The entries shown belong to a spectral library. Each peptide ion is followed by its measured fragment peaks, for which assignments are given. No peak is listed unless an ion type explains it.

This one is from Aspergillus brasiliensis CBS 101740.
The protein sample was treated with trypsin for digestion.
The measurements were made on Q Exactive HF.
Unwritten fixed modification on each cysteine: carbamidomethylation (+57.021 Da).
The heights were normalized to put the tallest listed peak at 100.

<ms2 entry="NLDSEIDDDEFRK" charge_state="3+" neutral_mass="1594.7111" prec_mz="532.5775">
<mz>120.080 129.102 130.087 147.112 189.087 200.138 217.081 228.134 314.097 332.108 627.282 694.360 809.377 924.400 1037.483</mz>
<y>39 43 38 26 23 100 23 22 31 25 21 24 19 63 27</y>
<assignment>"imm F" "y1-H2O" "y1-NH3" "y1" "internal SE-CO" "a2" "internal SE" "b2" "internal DSE-H2O" "internal DSE" "y10^2+" "y5" "y6" "y7" "y8"</assignment>
</ms2>
Confidence in the match: firm, 99%

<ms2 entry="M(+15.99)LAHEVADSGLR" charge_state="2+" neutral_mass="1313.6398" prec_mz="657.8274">
<mz>110.071 175.118 197.128 209.103 233.132 261.127 267.110 271.176 332.162 338.142 432.257 469.217 492.248 527.769 534.269 547.283 598.261 618.319 625.825 633.332 697.321 717.386 819.401 846.430 883.391 983.493 1054.531</mz>
<y>42 30 12 35 49 48 11 9 35 11 100 11 81 45 13 14 18 45 79 9 11 72 11 89 10 77 48</y>
<assignment>"imm H" "y1" "b2-CH4SO" "internal AH" "a2" "b2" "internal HE" "y2-NH3" "b3" "internal AHE" "y4" "b4" "y9^2+" "y10^2+" "b5-CH4SO" "y5" "b5" "y6" "precursor-CH4SO^2+" "b6-CH4SO" "b6" "y7" "b8-CH4SO" "y8" "b8" "y9" "y10"</assignment>
</ms2>
Confidence in the match: firm, 99%

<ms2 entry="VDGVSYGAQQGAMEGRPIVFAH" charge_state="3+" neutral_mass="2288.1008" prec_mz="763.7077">
<mz>187.108 209.102 215.103 223.107 227.114 244.129 251.101 254.111 257.123 272.123 308.122 343.198 359.156 371.189 374.181 385.182 473.250 642.822 683.384 698.350 706.857 761.883 770.885 806.400 826.402 834.916 896.511 916.443 916.949 951.438 959.964 1025.543 1156.585 1227.608 1284.646 1395.680 1412.713 1540.769 1541.776</mz>
<y>19 8 35 18 33 18 10 5 15 100 13 32 6 9 24 5 8 12 12 8 9 8 6 10 6 34 21 12 17 10 34 11 22 9 44 7 23 5 5</y>
<assignment>"a2" "y2-H2O" "b2" "internal SY-CO" "y2" "a3" "internal SY" "b3-H2O" "internal QQ" "b3" "internal SYG" "a4" "internal DGVS" "b4" "y3" "internal GAQQ" "y4" "y12^2+" "y6" "y13-NH3^2+" "y13^2+" "y14-H2O^2+" "y14^2+" "y15^2+" "y16-NH3^2+" "y16^2+" "y8" "y17^2+" "y17^2+ isotope" "y18-NH3^2+" "y18^2+" "y9" "y10" "y11" "y12" "y13-NH3" "y13" "y14" "y14 isotope"</assignment>
</ms2>
Confidence in the match: firm, 99%

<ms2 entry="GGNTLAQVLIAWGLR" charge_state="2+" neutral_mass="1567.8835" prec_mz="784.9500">
<mz>175.119 312.131 330.142 345.225 425.214 531.307 602.341 715.425 828.503 927.578 1055.634 1126.673 1239.749</mz>
<y>19 20 13 11 19 12 30 18 39 49 56 100 23</y>
<assignment>"y1" "b4-H2O" "b4" "y3" "b5-H2O" "y4" "y5" "y6" "y7" "y8" "y9" "y10" "y11"</assignment>
</ms2>
Confidence in the match: firm, 99%